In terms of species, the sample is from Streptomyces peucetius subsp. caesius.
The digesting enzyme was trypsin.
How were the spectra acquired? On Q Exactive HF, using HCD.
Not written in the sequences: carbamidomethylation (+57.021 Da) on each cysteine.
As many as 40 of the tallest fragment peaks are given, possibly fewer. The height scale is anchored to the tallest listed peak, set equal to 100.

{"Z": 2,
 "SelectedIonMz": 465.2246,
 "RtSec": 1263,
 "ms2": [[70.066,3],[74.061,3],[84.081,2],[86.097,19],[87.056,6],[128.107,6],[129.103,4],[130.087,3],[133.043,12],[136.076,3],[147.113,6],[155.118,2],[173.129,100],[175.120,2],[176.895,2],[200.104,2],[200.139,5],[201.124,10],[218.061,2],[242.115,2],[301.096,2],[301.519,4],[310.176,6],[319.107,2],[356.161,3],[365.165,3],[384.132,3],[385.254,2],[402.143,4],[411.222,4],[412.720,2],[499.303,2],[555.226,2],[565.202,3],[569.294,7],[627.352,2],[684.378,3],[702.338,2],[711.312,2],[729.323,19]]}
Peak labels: immonium T = 74.061, immonium K-NH3 = 84.081, immonium L/I = 86.097, y1-H2O = 129.103, y1-NH3 = 130.087, immonium C(cam) = 133.043, immonium Y = 136.076, y1 = 147.113, a2 = 173.129, b2 = 201.124, CG internal = 218.061, CGT-H2O internal = 301.096, y2 = 310.176, CGT internal = 319.107, y6-H2O++ = 356.161, y6++ = 365.165, y3 = 411.222, y5 = 569.294, y6-H2O = 711.312, y6 = 729.323
Proposed sequence: SICGTTYK - secure
Modified residues: only the fixed ones; Mass error: +2.4 ppm; Explained intensity: 79%; Bonds covered: 5 of 7; Taxon: Streptomyces peucetius; Observed mass: 928.435 Da